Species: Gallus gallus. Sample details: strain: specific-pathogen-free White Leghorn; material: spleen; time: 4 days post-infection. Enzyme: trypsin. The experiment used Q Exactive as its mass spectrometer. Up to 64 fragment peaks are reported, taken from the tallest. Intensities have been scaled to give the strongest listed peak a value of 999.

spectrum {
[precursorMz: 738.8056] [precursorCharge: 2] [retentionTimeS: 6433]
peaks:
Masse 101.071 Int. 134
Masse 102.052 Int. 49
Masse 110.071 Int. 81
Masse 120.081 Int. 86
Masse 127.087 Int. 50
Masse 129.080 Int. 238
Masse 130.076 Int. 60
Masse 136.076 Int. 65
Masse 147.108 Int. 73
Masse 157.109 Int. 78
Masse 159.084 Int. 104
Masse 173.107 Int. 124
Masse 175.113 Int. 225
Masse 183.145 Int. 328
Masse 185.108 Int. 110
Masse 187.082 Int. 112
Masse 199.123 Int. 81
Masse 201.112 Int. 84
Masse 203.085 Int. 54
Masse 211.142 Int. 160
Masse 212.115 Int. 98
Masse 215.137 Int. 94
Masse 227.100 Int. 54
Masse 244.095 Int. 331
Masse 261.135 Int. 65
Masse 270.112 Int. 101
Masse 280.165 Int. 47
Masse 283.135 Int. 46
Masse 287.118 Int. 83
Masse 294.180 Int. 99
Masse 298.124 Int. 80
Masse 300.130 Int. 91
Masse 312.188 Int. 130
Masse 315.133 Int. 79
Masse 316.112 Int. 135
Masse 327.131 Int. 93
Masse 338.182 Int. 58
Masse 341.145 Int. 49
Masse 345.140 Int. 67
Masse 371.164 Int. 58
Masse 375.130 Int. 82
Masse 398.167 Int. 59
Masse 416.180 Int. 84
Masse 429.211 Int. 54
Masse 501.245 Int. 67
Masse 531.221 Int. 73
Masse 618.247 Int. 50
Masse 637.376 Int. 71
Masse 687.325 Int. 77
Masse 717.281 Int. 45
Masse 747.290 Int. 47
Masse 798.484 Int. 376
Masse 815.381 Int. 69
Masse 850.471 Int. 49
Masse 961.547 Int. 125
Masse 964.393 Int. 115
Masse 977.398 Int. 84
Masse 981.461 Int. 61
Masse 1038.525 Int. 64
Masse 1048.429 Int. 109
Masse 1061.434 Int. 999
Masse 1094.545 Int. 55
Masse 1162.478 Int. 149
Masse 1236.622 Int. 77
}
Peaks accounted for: {"y7": 1061.434, "b3": 244.095, "y8": 1162.478, "a2": 101.071, "y6": 964.393, "b5": 416.180, "b4": 315.133, "y1-H2O": 157.109, "y4": 687.325, "y7 2+": 531.221, "y5": 815.381, "y3": 501.245, "immonium Y": 136.076, "b5-H2O": 398.167, "y2": 338.182}
Assignment: GADATPC(+45.99)QWYYR (prob. 99%)
PTMs: methylthio (MMTS) blocking on C7 | Monoisotopic mass: 1475.5962 Da | Error: +0.3 ppm | Cleavages seen: 8 of 11 | Protein: Cytochrome c oxidase subunit 6B1 (LOC121108888, A0A8V0X6I3) | Residues: 141-152 | Measured neutral mass: 1475.597 Da | Order taken from the database: G1-D3, Y11-R12